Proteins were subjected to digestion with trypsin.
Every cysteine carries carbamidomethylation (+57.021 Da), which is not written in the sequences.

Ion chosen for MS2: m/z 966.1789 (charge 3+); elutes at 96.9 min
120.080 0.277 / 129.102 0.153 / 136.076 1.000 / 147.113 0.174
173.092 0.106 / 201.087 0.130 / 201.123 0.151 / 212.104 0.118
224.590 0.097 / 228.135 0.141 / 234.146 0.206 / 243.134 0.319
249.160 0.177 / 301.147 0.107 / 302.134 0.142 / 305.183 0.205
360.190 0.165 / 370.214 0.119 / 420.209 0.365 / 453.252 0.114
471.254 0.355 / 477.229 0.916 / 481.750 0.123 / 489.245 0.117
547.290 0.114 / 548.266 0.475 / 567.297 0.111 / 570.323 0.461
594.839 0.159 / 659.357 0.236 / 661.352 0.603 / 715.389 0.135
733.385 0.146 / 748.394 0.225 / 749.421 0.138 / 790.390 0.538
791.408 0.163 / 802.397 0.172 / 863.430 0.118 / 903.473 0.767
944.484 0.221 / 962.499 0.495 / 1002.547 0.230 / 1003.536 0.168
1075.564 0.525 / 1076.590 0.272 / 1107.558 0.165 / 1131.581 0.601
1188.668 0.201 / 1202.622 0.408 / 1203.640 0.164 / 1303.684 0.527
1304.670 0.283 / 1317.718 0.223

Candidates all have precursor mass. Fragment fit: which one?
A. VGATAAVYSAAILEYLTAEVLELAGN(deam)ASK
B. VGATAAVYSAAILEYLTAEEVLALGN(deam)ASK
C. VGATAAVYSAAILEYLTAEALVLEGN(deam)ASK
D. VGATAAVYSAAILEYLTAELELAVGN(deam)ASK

(A)
The number of matched b and y ions is 22 for A, 19 for B, 18 for C and 18 for D.

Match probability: 0.98
Annotated peaks: 136.076 -> Imm-Y, 477.229 -> y5, 903.473 -> y9, 661.352 -> y7, 1131.581 -> y11, 790.390 -> y8, 1303.684 -> y13, 1075.564 -> b12, 962.499 -> b11, 548.266 -> y6, 570.323 -> b7, 1202.622 -> y12, 420.209 -> y4, 471.254 -> b6, 243.134 -> int. LE, 1002.547 -> y10, 1317.718 -> b14, 944.484 -> b11-H2O, 234.146 -> y2, 305.183 -> y3, 1188.668 -> b13, 147.113 -> y1, 802.397 -> b9-H2O, 1003.536 -> y19^2, 129.102 -> a2, 733.385 -> b8, 302.134 -> int. TAE, 228.135 -> b3, 715.389 -> b8-H2O, 201.087 -> int. AE, 453.252 -> b6-H2O, 173.092 -> int. AT